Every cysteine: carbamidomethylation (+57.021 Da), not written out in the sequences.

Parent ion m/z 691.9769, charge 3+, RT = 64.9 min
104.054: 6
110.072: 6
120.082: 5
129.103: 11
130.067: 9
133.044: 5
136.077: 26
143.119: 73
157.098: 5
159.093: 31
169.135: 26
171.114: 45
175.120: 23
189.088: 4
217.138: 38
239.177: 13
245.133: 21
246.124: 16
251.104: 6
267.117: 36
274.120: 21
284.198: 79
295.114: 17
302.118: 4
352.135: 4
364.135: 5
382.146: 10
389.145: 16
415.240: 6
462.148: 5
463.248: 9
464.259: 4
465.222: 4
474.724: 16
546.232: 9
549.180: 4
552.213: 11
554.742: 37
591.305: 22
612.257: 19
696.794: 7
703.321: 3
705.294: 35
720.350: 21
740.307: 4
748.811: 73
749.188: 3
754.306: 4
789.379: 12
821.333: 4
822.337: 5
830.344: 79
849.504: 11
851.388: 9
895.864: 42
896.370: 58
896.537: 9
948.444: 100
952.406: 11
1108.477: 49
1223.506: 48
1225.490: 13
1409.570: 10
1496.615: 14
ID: GLIMYSWDCPMEQCKR (firm, 99%)
PTMs: only the fixed ones; Chemical formula: C88H136N24O26S4; Calculated monoisotopic mass: 2072.8940 Da; Share of listed intensity explained: 84%; Taxon: Homo sapiens
Matched peaks:
immonium M 104.05
immonium C(cam) 133.04
immonium Y 136.08
a2 143.12
immonium W 159.09
b2 171.11
y1 175.12
internal IM-28 217.14
internal IM 245.13
internal SW-28 246.12
internal YS 251.10
internal MY-28 267.12
internal SW 274.12
b3 284.20
internal MY 295.11
internal MYS-18 364.14
internal MYS 382.15
internal SWD 389.15
b4 415.24
internal WDC 462.15
y3 463.25
y7(2+) 474.72
y8-17(2+) 546.23
internal SWDC 549.18
internal YSWD 552.21
y8(2+) 554.74
y4 591.31
y9(2+) 612.26
y5-17 703.32
y10(2+) 705.29
y5 720.35
y11(2+) 748.81
y12-18(2+) 821.33
y12(2+) 830.34
y6 851.39
y13(2+) 895.86
y13(2+) isotope 896.37
y7 948.44
y14(2+) 952.41
y8 1108.48
y10 1409.57
y11 1496.62

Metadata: Sample organism: Homo sapiens. Conditions of this sample: extract: whole proteome; method: triplex SILAC (light/medium/heavy), basic reversed-phase fractionation, Q Exactive; silac mix: light DMSO, medium lenalidomide 1 uM, heavy lenalidomide 10 uM; fraction: 16. Proteins were subjected to digestion with trypsin. The data were collected using HCD fragmentation.